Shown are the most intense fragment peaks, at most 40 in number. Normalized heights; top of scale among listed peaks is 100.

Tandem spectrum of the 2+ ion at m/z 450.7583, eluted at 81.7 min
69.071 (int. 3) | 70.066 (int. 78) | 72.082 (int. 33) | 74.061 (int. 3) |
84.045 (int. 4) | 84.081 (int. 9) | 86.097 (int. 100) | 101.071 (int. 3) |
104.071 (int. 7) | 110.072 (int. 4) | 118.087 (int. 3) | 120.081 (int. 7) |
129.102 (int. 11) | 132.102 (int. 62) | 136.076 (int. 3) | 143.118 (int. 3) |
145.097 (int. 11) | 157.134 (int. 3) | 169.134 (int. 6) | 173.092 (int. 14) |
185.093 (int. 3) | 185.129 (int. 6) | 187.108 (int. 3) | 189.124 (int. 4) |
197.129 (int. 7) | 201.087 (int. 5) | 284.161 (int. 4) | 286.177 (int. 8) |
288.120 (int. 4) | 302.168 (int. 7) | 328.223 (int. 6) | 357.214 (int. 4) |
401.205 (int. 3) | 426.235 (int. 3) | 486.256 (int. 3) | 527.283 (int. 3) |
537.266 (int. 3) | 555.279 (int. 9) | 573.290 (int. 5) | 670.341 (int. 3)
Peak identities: 132.10 -> y1 +I; 328.22 -> y3 +PV; 173.09 -> b2 +TA; 286.18 -> b3 +I; 357.21 -> b4 +A; 486.26 -> b5 +E; 573.29 -> b6 +S; 670.34 -> b7 +P; 555.28 -> b6-H2O; 74.06 -> a1; 145.10 -> a2; 157.13 -> int. AI-CO; 169.13 -> int. PV-CO; 185.09 -> int. SP; 185.13 -> int. AI; 197.13 -> int. PV; 201.09 -> int. AE; 284.16 -> int. SPV; 288.12 -> int. AES; 401.21 -> int. IAES; 70.07 -> Imm-P; 72.08 -> Imm-V; 84.05 -> Imm-E-H2O; 86.10 -> Imm-L/I
Best match: TAIAESPVI, firm, 99%
Mass error: +6.3 ppm
Matched intensity: 84%
Cleavages seen: 7 of 8
Protein match: Centrosomal protein of 192 kDa (CEP192, Q8TEP8)
Position in protein: 1487-1495
Neutral mass: 899.502 Da

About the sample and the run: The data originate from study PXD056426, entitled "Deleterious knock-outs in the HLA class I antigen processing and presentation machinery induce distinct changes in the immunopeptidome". The sample originates from Homo sapiens. Sample conditions: strain: HAP1; material: cultured cells; extract: HLA class I immunopeptides (W6/32 immunoprecipitation). Prep note: protease digestion skipped. The measurements used Q Exactive HF as the mass spectrometer and HCD for fragmentation.